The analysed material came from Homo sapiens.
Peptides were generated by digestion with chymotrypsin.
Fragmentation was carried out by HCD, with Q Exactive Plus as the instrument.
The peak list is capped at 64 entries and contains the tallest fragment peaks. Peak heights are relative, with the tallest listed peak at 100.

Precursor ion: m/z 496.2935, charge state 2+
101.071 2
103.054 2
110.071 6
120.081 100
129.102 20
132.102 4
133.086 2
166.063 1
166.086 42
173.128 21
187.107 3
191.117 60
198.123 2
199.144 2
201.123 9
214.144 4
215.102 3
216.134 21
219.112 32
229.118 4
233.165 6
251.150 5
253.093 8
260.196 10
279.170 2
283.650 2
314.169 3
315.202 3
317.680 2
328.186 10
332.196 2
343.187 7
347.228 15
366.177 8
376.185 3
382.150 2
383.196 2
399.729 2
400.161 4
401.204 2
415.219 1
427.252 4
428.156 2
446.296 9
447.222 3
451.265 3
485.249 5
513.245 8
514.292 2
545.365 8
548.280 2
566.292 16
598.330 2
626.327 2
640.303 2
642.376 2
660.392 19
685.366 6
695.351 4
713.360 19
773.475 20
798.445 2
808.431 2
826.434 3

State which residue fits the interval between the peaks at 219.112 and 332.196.
The spacing of 113.084 matches leucine or isoleucine (L/I), whose residue mass is 113.084.

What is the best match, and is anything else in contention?
AFLDVVSKL (firm, 99%)

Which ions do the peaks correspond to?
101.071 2 ?
103.054 2 ?
110.071 6 ?
120.081 100 imm(F)
129.102 20 ?
132.102 4 y1
133.086 2 ?
166.063 1 ?
166.086 42 ?
173.128 21 ?
187.107 3 internal-VS
191.117 60 a2
198.123 2 internal-SK-H2O
199.144 2 internal-VV
201.123 9 internal-LD-CO
214.144 4 ?
215.102 3 internal-DV
216.134 21 internal-SK
219.112 32 b2
229.118 4 internal-LD
233.165 6 ?
251.150 5 ?
253.093 8 ?
260.196 10 y2
279.170 2 ?
283.650 2 ?
314.169 3 internal-DVV
315.202 3 internal-VSK
317.680 2 ?
328.186 10 internal-LDV
332.196 2 b3
343.187 7 ?
347.228 15 y3
366.177 8 ?
376.185 3 internal-FLD
382.150 2 ?
383.196 2 ?
399.729 2 ?
400.161 4 ?
401.204 2 internal-DVVS
415.219 1 ?
427.252 4 internal-LDVV
428.156 2 ?
446.296 9 y4
447.222 3 b4
451.265 3 ?
485.249 5 ?
513.245 8 ?
514.292 2 ?
545.365 8 y5
548.280 2 ?
566.292 16 ?
598.330 2 ?
626.327 2 ?
640.303 2 ?
642.376 2 y6-H2O
660.392 19 y6
685.366 6 ?
695.351 4 ?
713.360 19 ?
773.475 20 y7
798.445 2 ?
808.431 2 ?
826.434 3 ?

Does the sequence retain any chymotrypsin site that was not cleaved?
The enzyme failed to cut after F2 and L3, giving a count of 2.

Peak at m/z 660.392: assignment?
The m/z 660.392 peak is y6, meaning the last 6 residues (DVVSKL), charge 1+.

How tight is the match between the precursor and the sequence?
The theoretical value, m/z 496.2948, yields a relative error of -2.6 ppm.